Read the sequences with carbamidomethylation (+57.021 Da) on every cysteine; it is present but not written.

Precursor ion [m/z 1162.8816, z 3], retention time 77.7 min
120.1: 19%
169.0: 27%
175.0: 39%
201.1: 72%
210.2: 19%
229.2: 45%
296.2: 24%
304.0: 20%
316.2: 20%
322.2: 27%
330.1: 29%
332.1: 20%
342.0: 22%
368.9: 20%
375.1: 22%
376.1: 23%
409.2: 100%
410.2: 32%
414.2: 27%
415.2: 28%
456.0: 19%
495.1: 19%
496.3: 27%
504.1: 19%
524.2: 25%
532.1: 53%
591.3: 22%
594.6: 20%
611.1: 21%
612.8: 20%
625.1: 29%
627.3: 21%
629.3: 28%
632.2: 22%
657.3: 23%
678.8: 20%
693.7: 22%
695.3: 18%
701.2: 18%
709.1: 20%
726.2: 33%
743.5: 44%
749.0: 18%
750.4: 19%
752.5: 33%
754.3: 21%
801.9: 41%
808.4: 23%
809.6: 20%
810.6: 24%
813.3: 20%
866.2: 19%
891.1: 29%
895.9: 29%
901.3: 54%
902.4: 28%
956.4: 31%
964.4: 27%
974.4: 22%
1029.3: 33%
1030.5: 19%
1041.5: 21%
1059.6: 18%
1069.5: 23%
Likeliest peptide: DLTDSPSEETLESVVELLNTVGEQFETDSFR, probability 90%
Monoisotopic mass: 3485.6209 Da
Precursor error: +0.6 ppm
Matched intensity: 46%
Backbone bonds with an ion: 16 of 30
Protein: Eukaryotic initiation factor 4F subunit p150 (TIF4631, P39935)
Precursor neutral mass: 3485.623 Da
Order taken from the database: D1-L2, D4-S5, S7-E9, T10-V14, L17-E23
Fragment assignments: 409.2 (y3); 201.1 (a2); 901.3 (y7); 532.1 (b5); 229.2 (b2); 801.9 (b15++); 175.0 (y1); 752.5 (b14++); 1029.3 (y8); 410.2 (y3 13C); 956.4 (b9-H2O); 625.1 (y5); 330.1 (b3); 629.3 (b6); 902.4 (y7 13C); 322.2 (y2); 524.2 (y4); 974.4 (b9); 611.1 (b6-H2O); 754.3 (y6); 866.2 (b16++); 120.1 (immonium F)

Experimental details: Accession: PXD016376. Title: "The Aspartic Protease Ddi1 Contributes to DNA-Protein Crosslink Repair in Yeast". Sample origin: Saccharomyces cerevisiae. The study asks whether the conserved aspartic protease Ddi1 helps repair DNA-protein crosslinks in budding yeast. Chromatin from yeast lacking WSS1 and DDI1, complemented with either wild-type DDI1 or the protease-dead ddi1-D220A and treated with hydroxyurea, was compared by SILAC proteomics. Sample conditions: material: chromatin fraction. Digest: trypsin. Acquisition details: instrument Orbitrap Fusion, fragmentation HCD. The fragment scans are low resolution (about ±0.5 m/z).